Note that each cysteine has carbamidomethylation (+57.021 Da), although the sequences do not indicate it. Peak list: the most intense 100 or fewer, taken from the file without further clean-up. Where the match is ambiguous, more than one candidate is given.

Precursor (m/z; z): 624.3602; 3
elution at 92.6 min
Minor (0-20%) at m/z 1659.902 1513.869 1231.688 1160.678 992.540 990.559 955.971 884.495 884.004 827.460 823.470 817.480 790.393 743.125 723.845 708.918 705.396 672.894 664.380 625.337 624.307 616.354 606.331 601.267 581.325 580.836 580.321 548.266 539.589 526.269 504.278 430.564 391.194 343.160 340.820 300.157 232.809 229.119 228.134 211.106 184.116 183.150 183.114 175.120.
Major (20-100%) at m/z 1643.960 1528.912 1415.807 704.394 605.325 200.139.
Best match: NIDLALAGITITDERKK - 90%
Precursor mass error: +3.4 ppm; Intensity explained: 45%; Bonds covered: 7 of 16; Measured neutral mass: 1870.059 Da; Stretches of unproven order: N1-I2, G8-I9, T10-K17
Labelled peaks: 990.559 y8; 1160.678 y10; 580.836 y10²⁺; 1231.688 y11; 616.354 y11²⁺; 672.894 y12²⁺; 1415.807 y13; 1528.912 y14; 1643.960 y15; 228.134 b2; 343.160 b3; 664.380 y12-NH3²⁺; 211.106 b2-NH3; 200.139 a2; 229.119 int. ID; 300.157 int. DLA

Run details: The sample originates from Salmonella enterica subsp. enterica serovar Typhimurium str. 14028S. Sample details: strain: 14028s (NCTC 12023); genotype: wild type; material: whole cell lysate; treatment: growth temperature 20 °C; medium: LB medium. Protease used: trypsin. Data were collected on Q Exactive.